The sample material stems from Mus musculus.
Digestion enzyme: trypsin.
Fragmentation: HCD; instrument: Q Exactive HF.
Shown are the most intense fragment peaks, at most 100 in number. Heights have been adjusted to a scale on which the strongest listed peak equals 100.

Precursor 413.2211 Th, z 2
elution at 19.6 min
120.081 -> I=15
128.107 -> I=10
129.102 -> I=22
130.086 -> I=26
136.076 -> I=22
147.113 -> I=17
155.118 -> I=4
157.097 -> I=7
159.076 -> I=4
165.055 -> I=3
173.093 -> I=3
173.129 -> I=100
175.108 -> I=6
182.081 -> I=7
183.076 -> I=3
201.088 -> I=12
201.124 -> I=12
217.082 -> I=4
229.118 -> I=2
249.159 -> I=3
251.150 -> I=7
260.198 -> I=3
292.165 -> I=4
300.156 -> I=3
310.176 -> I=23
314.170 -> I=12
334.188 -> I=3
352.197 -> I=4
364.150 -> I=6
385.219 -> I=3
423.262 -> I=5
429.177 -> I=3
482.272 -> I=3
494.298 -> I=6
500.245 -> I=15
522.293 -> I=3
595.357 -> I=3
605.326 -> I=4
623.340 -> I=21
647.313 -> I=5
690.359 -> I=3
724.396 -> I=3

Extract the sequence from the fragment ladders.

The precursor appears at m/z 413.2211 with charge 2+; its neutral mass is 824.428 Da.

y series, read from the C-terminus, starting from water plus a proton (19.018):
y1 147.113: +128.095 = K
y2 260.198: +113.085 = L/I
y4 522.293: +262.095 = possibly D + F, or M + M (order not shown)
y5 623.340: +101.047 = T
Final y -> MH+: 202.09 = possibly A + M, or C + V, or T + T (order not shown)

From these steps alone: <202.09>T<262.095>LK. L is written for L/I.

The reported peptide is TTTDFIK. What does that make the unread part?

202.09 = TT (calculated 202.095)
262.095 = DF (calculated 262.095)
Peptide mass: 824.428 Da (calculated).

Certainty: high
Peaks accounted for: imm. F at 120.081; y1-H2O at 129.102; y1-NH3 at 130.086; y1 at 147.113; a2 at 175.108; y2 at 260.198; int(TDF) at 364.150; y4 at 522.293; y5-H2O at 605.326; y5 at 623.340